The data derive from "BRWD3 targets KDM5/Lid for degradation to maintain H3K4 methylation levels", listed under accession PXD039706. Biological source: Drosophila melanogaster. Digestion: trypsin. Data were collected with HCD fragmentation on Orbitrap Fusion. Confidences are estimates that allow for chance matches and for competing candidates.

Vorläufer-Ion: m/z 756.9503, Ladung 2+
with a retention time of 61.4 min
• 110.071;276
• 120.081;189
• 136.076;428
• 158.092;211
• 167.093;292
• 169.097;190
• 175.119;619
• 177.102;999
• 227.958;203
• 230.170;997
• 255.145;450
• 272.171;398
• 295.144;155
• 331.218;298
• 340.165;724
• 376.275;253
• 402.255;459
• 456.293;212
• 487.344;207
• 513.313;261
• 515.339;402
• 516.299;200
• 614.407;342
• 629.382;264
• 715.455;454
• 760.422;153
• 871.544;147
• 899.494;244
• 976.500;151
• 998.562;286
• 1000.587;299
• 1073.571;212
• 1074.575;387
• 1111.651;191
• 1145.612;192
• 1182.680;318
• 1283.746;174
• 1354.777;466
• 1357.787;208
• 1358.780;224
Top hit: [TMT6plex]-TAIVTVGELQPR
Certainty: 99%
Modifications: a TMT 6/10/11-plex tag on the N-terminus; Elemental formula: C64[13C]4H118N17[15N]O20; Theoretical neutral mass: 1511.8874 Da; Mass error: -0.9 ppm; Share of listed intensity explained: 50%; Cleavages seen: 9 of 11; Protein: LD29573p (Rexo5, Q9VRX7); Location: 554-565; Taxon: Drosophila melanogaster; Observed mass: 1511.886 Da; Order not fixed by the main ion series: V6-G7, L9-Q10
Fragment matches: 175.119: y1, 272.171: y2, 513.313: y4, 899.494: y8, 998.562: y9, 1111.651: y10, 1182.680: y11, 331.218: b1, 402.255: b2, 515.339: b3, 614.407: b4, 715.455: b5, 871.544: b7, 1000.587: b8, 158.092: y1-17, 255.145: y2-17, 487.344: a3, 230.170: whole tag